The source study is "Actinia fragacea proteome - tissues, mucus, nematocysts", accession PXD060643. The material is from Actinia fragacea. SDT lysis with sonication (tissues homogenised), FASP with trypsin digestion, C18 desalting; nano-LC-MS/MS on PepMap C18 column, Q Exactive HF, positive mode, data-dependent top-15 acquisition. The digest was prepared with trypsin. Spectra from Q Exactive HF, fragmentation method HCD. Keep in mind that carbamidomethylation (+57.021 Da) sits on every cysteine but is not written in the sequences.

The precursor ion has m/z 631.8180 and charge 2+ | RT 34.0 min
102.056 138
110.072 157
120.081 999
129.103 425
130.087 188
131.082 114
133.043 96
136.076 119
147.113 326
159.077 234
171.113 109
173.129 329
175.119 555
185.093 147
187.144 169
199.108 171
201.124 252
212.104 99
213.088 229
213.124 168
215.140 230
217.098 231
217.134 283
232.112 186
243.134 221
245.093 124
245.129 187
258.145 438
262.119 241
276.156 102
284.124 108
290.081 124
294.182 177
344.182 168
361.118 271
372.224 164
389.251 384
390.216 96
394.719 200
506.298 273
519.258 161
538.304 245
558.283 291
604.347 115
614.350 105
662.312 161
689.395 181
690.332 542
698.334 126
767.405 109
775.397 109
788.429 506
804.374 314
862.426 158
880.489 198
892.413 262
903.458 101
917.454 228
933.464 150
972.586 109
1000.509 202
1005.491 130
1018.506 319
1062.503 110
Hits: {"FPTINPSTEEK": 0.99}
Mods: none | Bond coverage: 7 of 10 | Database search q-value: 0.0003 | Protein: Retinal dehydrogenase 1-like (LOC116308659, A0A6P8J5M4) | Precursor neutral mass: 1261.621 Da | Order taken from the database: P6-E9
Fragment matches: y1+ (147.113) | y2+ (276.156) | y6+ (690.332) | y7+ (804.374) | y8+ (917.454) | y9+ (1018.506) | y10++ (558.283) | b2+ (245.129) | y1-H2O+ (129.103) | y1-NH3+ (130.087) | y2-H2O+ (258.145) | a2+ (217.134) | imm. E (102.056) | imm. F (120.081)